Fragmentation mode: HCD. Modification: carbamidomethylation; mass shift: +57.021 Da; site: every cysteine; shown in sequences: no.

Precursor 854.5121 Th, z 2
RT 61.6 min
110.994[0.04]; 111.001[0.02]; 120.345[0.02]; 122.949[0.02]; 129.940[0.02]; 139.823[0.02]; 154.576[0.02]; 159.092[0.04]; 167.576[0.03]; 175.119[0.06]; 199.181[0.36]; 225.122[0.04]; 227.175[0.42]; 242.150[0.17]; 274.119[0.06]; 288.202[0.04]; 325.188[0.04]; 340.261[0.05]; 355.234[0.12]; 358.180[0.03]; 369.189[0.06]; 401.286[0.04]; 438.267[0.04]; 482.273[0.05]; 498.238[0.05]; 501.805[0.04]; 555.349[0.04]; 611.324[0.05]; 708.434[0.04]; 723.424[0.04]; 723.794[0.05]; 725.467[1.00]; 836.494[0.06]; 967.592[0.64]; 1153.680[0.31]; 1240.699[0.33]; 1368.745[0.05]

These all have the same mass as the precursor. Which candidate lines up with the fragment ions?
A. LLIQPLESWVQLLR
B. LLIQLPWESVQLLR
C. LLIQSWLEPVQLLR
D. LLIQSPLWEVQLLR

LLIQSWLEPVQLLR, labeled C. Matching b and y ions: 7 for A, 7 for B, 11 for C and 9 for D.

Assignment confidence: 99%
Interpreted peaks: 175.119 y1 +R; 288.202 y2 +L; 401.286 y3 +L; 725.467 y6 +PVQ; 967.592 y8 +LE; 1153.680 y9 +W; 1240.699 y10 +S; 1368.745 y11 +Q; 227.175 b2 +LL; 340.261 b3 +I; 555.349 b5 +QS; 708.434 y6-17; 723.424 b6-18; 836.494 b7-18; 199.181 a2; 242.150 int IQ; 274.119 int SW; 325.188 int PVQ; 355.234 int LIQ; 159.092 immonium W